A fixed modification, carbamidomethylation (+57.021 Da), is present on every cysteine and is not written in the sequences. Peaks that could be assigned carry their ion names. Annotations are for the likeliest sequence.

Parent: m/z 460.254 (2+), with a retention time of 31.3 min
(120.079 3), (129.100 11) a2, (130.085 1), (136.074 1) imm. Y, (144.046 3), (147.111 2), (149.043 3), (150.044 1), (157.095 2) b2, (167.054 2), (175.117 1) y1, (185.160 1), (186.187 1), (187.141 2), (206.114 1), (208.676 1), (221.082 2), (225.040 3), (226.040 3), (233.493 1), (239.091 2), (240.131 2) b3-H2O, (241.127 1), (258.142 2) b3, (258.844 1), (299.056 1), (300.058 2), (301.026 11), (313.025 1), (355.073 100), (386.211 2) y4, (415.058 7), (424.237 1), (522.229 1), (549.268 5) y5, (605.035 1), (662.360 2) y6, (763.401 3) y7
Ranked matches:
#1 GVTLYGGPR, probability 99%
Chemical formula: C41H66N12O12
Calculated mass: 918.4923 Da
Explained intensity: 16%
Backbone bonds with an ion: 5 of 8
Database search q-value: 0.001
Observed mass: 918.493 Da
Order not shown by the fragments: G1-V2, G6-P8

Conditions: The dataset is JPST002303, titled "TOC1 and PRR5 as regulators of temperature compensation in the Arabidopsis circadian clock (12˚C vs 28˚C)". The material is from Arabidopsis thaliana. The enzyme used for digestion was trypsin. Fragmentation by HCD; spectra measured on Orbitrap Exploris 480.